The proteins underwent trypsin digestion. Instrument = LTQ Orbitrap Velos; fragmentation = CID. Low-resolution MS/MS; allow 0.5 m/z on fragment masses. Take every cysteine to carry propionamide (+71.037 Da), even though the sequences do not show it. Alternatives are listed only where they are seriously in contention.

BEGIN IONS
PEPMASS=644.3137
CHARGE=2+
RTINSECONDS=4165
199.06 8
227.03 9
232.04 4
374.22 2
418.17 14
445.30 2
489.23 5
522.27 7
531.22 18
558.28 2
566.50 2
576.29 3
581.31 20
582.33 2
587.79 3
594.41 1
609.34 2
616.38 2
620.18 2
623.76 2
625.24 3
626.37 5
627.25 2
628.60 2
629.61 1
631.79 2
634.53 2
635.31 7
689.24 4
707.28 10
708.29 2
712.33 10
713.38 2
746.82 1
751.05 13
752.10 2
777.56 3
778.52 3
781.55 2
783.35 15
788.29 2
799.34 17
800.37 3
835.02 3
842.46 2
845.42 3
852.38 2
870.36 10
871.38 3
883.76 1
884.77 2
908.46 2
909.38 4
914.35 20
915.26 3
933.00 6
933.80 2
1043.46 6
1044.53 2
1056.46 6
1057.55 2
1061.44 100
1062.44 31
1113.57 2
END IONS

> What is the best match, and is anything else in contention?
LIFDSMYWGR, probability 0.99

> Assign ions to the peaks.
199.06 is a2; 227.03 is b2; 232.04 is y2; 374.22 is b3; 418.17 is y3; 489.23 is b4; 531.22 is y8++; 576.29 is b5; 581.31 is y4; 582.33 is y4 M+1; 587.79 is y9++; 635.31 is p-H2O++; 689.24 is b6-H2O; 707.28 is b6; 708.29 is b6 M+1; 712.33 is y5; 713.38 is y5 M+1; 799.34 is y6; 800.37 is y6 M+1; 842.46 is a7; 852.38 is b7-H2O; 870.36 is b7; 871.38 is b7 M+1; 914.35 is y7; 915.26 is y7 M+1; 1043.46 is y8-H2O; 1044.53 is y8-H2O M+1; 1056.46 is b8; 1057.55 is b8 M+1; 1061.44 is y8; 1062.44 is y8 M+1; 1113.57 is b9

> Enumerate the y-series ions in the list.
y2, y3, y4, y5, y6, y7, y8 and y9.